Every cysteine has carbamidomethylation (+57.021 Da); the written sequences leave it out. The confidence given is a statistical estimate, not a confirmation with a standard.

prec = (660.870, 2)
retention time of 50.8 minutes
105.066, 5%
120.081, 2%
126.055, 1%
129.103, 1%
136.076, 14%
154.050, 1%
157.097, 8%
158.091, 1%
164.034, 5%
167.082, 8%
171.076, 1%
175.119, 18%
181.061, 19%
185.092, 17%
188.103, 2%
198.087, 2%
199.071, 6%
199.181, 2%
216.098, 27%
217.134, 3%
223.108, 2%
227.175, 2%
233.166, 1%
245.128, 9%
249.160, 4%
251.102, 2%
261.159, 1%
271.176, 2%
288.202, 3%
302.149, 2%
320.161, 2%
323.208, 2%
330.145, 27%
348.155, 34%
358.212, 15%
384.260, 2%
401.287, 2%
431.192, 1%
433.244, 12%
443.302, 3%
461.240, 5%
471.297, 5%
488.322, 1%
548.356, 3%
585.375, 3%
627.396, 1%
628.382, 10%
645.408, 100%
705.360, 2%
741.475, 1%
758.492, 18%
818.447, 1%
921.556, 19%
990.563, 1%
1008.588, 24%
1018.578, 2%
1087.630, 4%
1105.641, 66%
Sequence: SQPSYIPFLLR - confident
PTMs: none
Explained intensity: 87%
Bond coverage: 9 of 10
Order taken from the database: S1-Q2
Ion assignments: 175.119 (y1), 288.202 (y2), 401.287 (y3), 548.356 (y4), 645.408 (y5), 323.208 (y5(2+)), 758.492 (y6), 921.556 (y7), 1008.588 (y8), 1105.641 (y9), 216.098 (b2), 158.091 (y1-NH3), 271.176 (y2-NH3), 384.260 (y3-NH3), 628.382 (y5-NH3), 1087.630 (y9-H2O), 198.087 (b2-H2O), 199.071 (b2-NH3), 188.103 (a2), 157.097 (internal PS-CO), 167.082 (internal PS-H2O), 185.092 (internal PS), 199.181 (internal LL-CO), 217.134 (internal PF-CO), 223.108 (internal SY-CO), 227.175 (internal LL), 233.166 (internal FL-CO), 245.128 (internal PF), 251.102 (internal SY), 261.159 (internal FL), 330.145 (internal PSY-H2O), 348.155 (internal PSY), 358.212 (internal IPF), 461.240 (internal PSYI), 471.297 (internal IPFL), 705.360 (internal PSYIPF), 120.081 (Imm-F), 136.076 (Imm-Y)

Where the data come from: The sample: run type: standard. MS2 fragmentation method: HCD. The peptides are synthetic standards.